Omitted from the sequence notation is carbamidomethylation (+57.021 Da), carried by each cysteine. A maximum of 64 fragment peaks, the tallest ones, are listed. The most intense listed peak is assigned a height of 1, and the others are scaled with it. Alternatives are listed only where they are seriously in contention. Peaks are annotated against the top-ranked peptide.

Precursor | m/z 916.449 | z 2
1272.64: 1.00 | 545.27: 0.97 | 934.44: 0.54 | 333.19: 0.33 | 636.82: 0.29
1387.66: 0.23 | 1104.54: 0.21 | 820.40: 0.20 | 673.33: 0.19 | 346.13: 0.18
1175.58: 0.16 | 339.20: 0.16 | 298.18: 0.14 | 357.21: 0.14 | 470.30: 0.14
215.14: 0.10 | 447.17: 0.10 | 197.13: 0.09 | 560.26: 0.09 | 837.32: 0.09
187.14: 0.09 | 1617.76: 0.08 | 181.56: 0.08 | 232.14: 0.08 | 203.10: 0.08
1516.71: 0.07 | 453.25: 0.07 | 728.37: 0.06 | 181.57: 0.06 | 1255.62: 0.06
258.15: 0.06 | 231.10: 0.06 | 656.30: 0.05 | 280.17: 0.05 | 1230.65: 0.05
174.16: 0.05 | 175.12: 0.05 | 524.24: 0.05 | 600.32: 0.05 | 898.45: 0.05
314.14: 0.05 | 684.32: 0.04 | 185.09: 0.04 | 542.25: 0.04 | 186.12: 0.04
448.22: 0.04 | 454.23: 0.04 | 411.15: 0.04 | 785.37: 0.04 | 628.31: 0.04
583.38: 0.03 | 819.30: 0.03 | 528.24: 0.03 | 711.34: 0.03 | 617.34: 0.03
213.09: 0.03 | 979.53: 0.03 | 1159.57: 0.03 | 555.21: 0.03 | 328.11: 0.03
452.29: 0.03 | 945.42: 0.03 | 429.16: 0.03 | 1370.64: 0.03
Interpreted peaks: 175.12 -> y1 | 185.09 -> internal-DP-28 | 187.14 -> a2 | 197.13 -> b2-18 | 203.10 -> internal-TT | 213.09 -> internal-DP | 215.14 -> b2 | 231.10 -> internal-TE | 232.14 -> y2 | 298.18 -> b3-18 | 314.14 -> internal-PDT | 328.11 -> internal-TED-18 | 333.19 -> y3 | 339.20 -> internal-PAK[Acetyl] | 346.13 -> internal-TED | 447.17 -> internal-TTED | 448.22 -> y4 | 453.25 -> internal-PAK[Acetyl]N | 454.23 -> internal-DPAK[Acetyl] | 528.24 -> y5-17 | 542.25 -> b5-18 | 545.27 -> y5 | 560.26 -> b5 | 600.32 -> internal-PAK[Acetyl]NF | 628.31 -> y11-17^2 | 636.82 -> y11^2 | 656.30 -> y6-17 | 673.33 -> y6 | 820.40 -> y7 | 898.45 -> b8 | 934.44 -> y8 | 1104.54 -> y9 | 1159.57 -> b10 | 1175.58 -> y10 | 1255.62 -> y11-17 | 1272.64 -> y11 | 1370.64 -> y12-17 | 1387.66 -> y12 | 1516.71 -> y13 | 1617.76 -> y14
Assignment: ITTEDPAK[Acetyl]NFQPDTGR [near certain]
Chemical formula: C78H122N22O29
Monoisotopic mass: 1830.8748 Da
Backbone bonds with an ion: 14 of 15
Protein match: Pyruvate carboxylase 1 (PYC1, P11154)
Protein's organism: Saccharomyces cerevisiae
Observed mass: 1830.883 Da
Stretches of unproven order: I1-T2

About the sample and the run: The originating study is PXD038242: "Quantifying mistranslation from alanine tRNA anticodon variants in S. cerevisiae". Sample: Saccharomyces cerevisiae. Recorded for this sample: material: cells; medium: medium lacking leucine and uracil. The protease used was trypsin. Instrument: Orbitrap Eclipse; fragmentation: HCD.